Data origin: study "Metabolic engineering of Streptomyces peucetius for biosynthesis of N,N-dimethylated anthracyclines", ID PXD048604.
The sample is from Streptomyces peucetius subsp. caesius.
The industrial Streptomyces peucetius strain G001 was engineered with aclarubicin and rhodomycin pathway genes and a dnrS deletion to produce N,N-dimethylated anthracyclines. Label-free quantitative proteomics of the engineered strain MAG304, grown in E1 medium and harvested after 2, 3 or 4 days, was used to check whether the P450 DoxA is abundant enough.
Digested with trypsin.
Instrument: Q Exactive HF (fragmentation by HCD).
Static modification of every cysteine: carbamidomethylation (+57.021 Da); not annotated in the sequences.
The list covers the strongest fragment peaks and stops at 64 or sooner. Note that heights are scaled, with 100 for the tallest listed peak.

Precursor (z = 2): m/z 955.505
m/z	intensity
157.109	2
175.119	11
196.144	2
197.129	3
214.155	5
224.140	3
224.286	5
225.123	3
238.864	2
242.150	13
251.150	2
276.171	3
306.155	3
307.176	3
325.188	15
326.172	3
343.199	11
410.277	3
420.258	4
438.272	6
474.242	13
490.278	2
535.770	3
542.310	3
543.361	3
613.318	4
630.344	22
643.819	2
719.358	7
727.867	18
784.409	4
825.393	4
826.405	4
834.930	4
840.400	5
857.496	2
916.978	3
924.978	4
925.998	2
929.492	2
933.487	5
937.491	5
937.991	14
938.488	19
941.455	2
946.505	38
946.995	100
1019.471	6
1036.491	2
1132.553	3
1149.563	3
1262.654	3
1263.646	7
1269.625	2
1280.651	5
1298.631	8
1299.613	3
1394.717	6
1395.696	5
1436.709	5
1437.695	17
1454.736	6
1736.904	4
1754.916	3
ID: QLTIPAHLAYGDRGAGGGR
Match confidence: high, 99%
Modified residues: none
Molecular formula: C82H132N28O25
Monoisotopic mass: 1908.9918 Da
Intensity explained: 72%
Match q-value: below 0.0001
Order not shown by the fragments: Q1-L2, P5-A6, H7-L8, A9-D12, G14-G18
Ion assignments:
947.00: precursor-NH3++
946.51: precursor-H2O++
630.34: y(7)+
727.87: y(15)++
1437.70: y(15)-NH3+
325.19: b(3)-H2O+
474.24: y(6)+
242.15: b(2)+
343.20: b(3)+
175.12: y(1)+
1263.65: b(12)-NH3+
719.36: y(15)-NH3++
438.27: b(4)-H2O+
1019.47: y(11)-NH3+
1454.74: y(15)+
1436.71: y(15)-H2O+
214.16: a(2)+
1280.65: b(12)+
613.32: y(7)-NH3+
784.41: y(16)++
834.93: y(17)++
1132.55: y(12)-NH3+
326.17: b(3)-NH3+
306.16: internal PAH
225.12: b(2)-NH3+
224.14: b(2)-H2O+
1262.65: b(12)-H2O+
490.28: internal PAHLA
157.11: y(1)-H2O+
643.82: y(13)++
857.50: b(8)-NH3+
1036.49: y(11)+
251.15: internal HL